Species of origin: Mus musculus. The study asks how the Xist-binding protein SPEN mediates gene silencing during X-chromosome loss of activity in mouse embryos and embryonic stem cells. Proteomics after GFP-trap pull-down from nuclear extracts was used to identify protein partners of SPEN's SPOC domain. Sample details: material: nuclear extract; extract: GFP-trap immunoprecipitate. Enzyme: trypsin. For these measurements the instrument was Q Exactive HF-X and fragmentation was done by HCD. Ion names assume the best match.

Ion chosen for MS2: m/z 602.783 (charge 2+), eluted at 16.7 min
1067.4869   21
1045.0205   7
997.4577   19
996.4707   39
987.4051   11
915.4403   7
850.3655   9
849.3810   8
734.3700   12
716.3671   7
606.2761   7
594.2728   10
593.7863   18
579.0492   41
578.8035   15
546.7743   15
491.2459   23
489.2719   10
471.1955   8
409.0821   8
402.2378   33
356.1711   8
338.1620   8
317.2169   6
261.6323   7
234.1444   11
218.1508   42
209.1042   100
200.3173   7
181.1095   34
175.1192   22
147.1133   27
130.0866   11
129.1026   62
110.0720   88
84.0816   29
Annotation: y_1 +K = 147.11, y_2 +A = 218.15, y_5 +SGE = 491.25, y_6 +D = 606.28, y_7 +K = 734.37, y_8 +D = 849.38, y_9 +F = 996.47, y_10 +A = 1067.49, b_2 +HA = 209.10, b_3 +F = 356.17, b_4 +D = 471.20, b_9 = 987.41, y_1-18 = 129.10, y_1-17 = 130.09, y_7-18 = 716.37, b_3-18 = 338.16, a_2 = 181.11, precursor-18^2+ = 593.79, precursor-17^2+ = 594.27, K-17 immonium = 84.08, H immonium = 110.07
Proposed peptide: HAFDKDSGEAK 99%
Calculated monoisotopic mass: 1203.5520 Da
Explained intensity: 73%
Backbone bonds with an ion: 8 of 10
Precursor neutral mass: 1203.551 Da
Order taken from the database: S7-E9